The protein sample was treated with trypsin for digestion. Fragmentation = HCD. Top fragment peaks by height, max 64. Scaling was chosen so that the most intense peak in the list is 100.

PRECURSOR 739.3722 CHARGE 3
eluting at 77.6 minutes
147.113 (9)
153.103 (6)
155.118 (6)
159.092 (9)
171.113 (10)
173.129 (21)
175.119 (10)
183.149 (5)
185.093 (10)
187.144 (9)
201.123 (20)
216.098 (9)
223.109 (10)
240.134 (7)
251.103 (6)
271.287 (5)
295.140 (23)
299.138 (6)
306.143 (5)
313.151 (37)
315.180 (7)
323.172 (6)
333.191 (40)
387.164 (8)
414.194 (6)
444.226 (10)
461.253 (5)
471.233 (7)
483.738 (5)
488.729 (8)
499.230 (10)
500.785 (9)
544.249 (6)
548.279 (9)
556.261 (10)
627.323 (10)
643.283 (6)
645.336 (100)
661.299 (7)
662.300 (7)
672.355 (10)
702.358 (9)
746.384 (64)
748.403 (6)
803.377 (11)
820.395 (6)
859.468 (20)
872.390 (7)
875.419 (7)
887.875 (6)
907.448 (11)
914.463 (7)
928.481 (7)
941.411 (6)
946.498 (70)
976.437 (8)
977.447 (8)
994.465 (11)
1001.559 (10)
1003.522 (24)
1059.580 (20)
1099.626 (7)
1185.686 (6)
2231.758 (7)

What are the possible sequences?
  QSNGKYAASSYLSLTPSQWK (0.99)

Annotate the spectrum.
147.11 is y1+, 333.19 is y2+, 461.25 is y3+, 548.28 is y4+, 645.34 is y5+, 323.17 is y5++, 746.38 is y6+, 859.47 is y7+, 946.50 is y8+, 1059.58 is y9+, 216.10 is b2+, 387.16 is b4+, 820.40 is b8+, 994.47 is b10+, 315.18 is y2-H2O+, 444.23 is y3-NH3+, 627.32 is y5-H2O+, 928.48 is y8-H2O+, 661.30 is b6-NH3+, 803.38 is b8-NH3+, 488.73 is b10-H2O++, 173.13 is int(LS-CO), 185.09 is int(PS), 201.12 is int(LS), 223.11 is int(SY-CO), 251.10 is int(SY), 295.14 is int(PSQ-H2O), 306.14 is int(YAA), 313.15 is int(PSQ), 499.23 is int(PSQW), 159.09 is immonium W

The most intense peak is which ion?
The peak at m/z 645.336 is assigned to y5+, which represents the last 5 residues (PSQWK), charge 1+.

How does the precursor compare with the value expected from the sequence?
Theoretical m/z = 739.3709, thus error = +1.7 ppm.